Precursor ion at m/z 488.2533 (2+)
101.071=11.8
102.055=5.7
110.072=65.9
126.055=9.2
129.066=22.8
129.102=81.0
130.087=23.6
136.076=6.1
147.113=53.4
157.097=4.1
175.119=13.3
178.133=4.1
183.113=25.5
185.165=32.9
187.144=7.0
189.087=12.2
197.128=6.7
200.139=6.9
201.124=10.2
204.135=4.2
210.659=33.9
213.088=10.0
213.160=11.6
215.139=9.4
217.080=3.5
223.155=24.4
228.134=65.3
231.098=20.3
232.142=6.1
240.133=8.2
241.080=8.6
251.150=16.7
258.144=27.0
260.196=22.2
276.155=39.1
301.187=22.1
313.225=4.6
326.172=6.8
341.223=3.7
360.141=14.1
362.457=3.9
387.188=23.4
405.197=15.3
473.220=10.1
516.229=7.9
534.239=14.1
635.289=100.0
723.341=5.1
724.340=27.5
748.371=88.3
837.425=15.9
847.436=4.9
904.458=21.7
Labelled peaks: 147.113 is y1, 276.155 is y2, 405.197 is y3, 534.239 is y4, 635.289 is y5, 748.371 is y6, 847.436 is y7, 904.458 is y8, 129.066 is b2, 228.134 is b3, 341.223 is b4, 129.102 is y1-H2O, 130.087 is y1-NH3, 258.144 is y2-H2O, 387.188 is y3-H2O, 516.229 is y4-H2O, 101.071 is a2, 200.139 is a3, 313.225 is a4, 157.097 is internal GV, 185.165 is internal VI-CO, 187.144 is internal IT-CO, 197.128 is internal IT-H2O, 213.088 is internal TE-H2O, 213.160 is internal VI, 215.139 is internal IT, 231.098 is internal TE, 360.141 is internal TEE, 473.220 is internal ITEE, 102.055 is imm(E)
Proposed peptide: AGVITEEEK
Assignment confidence: 0.99
Runners-up: none
Precursor error: +0.0 ppm; Cleavages seen: 8 of 8; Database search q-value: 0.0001; Source protein: UPF0291 protein YnzC (ynzC, O31818); Position in protein: 19-27; Protein's organism: Bacillus subtilis; Neutral mass: 974.492 Da

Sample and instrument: The specimen is from Bacillus subtilis subsp. subtilis str. 168. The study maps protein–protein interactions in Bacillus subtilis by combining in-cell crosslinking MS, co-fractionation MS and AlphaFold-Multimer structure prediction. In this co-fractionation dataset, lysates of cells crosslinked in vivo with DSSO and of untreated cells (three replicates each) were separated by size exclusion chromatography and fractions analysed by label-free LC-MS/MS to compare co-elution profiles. The proteins underwent trypsin digestion. Spectra were acquired on Q Exactive.